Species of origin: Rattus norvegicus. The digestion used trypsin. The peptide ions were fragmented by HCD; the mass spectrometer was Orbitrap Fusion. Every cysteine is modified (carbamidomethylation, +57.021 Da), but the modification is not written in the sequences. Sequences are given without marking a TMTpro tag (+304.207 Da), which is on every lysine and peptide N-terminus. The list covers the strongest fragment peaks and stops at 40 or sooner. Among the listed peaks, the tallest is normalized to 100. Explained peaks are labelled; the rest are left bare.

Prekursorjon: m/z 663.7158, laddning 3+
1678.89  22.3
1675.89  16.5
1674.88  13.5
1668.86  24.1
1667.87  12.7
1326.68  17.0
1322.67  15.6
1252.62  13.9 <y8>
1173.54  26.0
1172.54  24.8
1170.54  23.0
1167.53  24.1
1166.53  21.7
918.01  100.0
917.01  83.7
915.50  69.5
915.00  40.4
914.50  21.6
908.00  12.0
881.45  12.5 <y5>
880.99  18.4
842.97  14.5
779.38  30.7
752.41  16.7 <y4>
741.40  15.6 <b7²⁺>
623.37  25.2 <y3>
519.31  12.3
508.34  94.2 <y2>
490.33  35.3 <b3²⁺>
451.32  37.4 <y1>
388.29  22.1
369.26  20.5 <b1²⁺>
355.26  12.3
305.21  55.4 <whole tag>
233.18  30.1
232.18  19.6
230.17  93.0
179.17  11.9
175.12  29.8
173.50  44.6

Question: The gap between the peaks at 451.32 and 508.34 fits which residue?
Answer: The observed gap, 57.02, agrees with the residue mass of glycine (G), 57.02.

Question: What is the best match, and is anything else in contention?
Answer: KLEEEEDGK (confidence 99%)

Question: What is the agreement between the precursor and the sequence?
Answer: The computed m/z is 663.7155; the error is therefore +0.4 ppm.